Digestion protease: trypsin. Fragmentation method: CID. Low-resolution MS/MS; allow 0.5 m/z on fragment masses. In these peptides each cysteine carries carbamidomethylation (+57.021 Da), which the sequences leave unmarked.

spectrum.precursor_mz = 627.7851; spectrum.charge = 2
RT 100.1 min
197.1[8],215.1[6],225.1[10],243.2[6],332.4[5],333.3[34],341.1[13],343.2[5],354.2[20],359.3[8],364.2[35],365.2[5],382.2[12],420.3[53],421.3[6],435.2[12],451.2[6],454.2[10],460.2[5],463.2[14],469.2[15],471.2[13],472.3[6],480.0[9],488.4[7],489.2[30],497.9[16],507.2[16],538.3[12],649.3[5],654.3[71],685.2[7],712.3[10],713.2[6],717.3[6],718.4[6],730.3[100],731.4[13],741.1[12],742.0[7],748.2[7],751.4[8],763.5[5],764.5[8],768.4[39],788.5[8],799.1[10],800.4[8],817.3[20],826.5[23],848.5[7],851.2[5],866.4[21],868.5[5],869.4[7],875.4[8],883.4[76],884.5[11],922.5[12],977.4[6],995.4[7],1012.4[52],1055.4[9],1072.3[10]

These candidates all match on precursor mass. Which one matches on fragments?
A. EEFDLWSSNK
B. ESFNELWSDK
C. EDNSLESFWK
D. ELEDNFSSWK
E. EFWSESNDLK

It is D, ELEDNFSSWK. Compare the matched b and y ions: 1 for A, 1 for B, 4 for C, 10 for D and 3 for E.

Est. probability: 99%
Fragment assignments: 730.3 (b6-H2O), 883.4 (y7), 654.3 (y5), 420.3 (y3), 1012.4 (y8), 768.4 (y6), 333.3 (y2), 489.2 (y4-H2O), 866.4 (y7-NH3), 354.2 (b3-H2O), 497.9 (y8-H2O++), 507.2 (y4), 469.2 (b4-H2O), 922.5 (b8), 884.5 (y7 isotope), 225.1 (b2-H2O), 751.4 (y6-NH3), 995.4 (y8-NH3), 215.1 (a2), 243.2 (b2), 421.3 (y3 isotope)